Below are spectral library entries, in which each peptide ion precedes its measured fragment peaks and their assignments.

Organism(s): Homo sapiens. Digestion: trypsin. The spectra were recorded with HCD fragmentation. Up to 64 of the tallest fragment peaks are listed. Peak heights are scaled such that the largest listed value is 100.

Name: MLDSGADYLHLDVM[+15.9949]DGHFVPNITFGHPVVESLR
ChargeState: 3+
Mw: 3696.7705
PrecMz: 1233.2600
data:
- [110.072, 15, "Imm-H"]
- [175.120, 8, "y(1)"]
- [212.103, 10, "PN internal"]
- [217.137, 14, "a(2)"]
- [342.157, 8, "GHF internal"]
- [360.160, 7, "b(3)"]
- [375.237, 10, "y(3)"]
- [507.224, 8]
- [525.232, 7]
- [603.346, 6, "y(5)"]
- [690.276, 10, "b(7)"]
- [765.373, 6]
- [782.417, 41]
- [799.468, 57, "y(7)"]
- [832.455, 8]
- [853.352, 9, "b(8)"]
- [911.909, 7]
- [912.424, 12]
- [929.913, 20]
- [935.912, 6]
- [936.536, 7, "y(8)"]
- [943.913, 19, "b(17)++"]
- [966.434, 8, "b(9)"]
- [971.952, 6]
- [985.443, 11]
- [993.546, 15, "y(9)"]
- [1002.531, 6]
- [1003.437, 18]
- [1004.459, 8]
- [1017.444, 31, "b(18)++"]
- [1034.979, 10]
- [1052.985, 9]
- [1058.485, 6]
- [1066.976, 41, "b(19)++"]
- [1103.482, 14, "b(10)"]
- [1104.512, 7]
- [1113.207, 7]
- [1140.619, 100, "y(10)"]
- [1205.612, 7]
- [1206.586, 7]
- [1211.276, 10]
- [1211.598, 25]
- [1216.556, 11, "b(11)"]
- [1217.583, 7]
- [1226.922, 9]
- [1239.661, 13]
- [1240.635, 11]
- [1241.648, 11, "y(11)"]
- [1242.105, 7]
- [1279.091, 7]
- [1297.651, 6]
- [1331.576, 10, "b(12)"]
- [1332.608, 7]
- [1333.652, 9]
- [1334.684, 8]
- [1366.187, 10]
- [1430.644, 7, "b(13)"]
- [1449.667, 6]
- [1504.767, 7, "y(26)++"]
- [1563.829, 89]
- [1662.889, 8]
- [1664.928, 7, "y(15)"]
- [1692.720, 9, "b(15)"]
- [2132.952, 9, "b(19)"]
Chance of being right: 0.99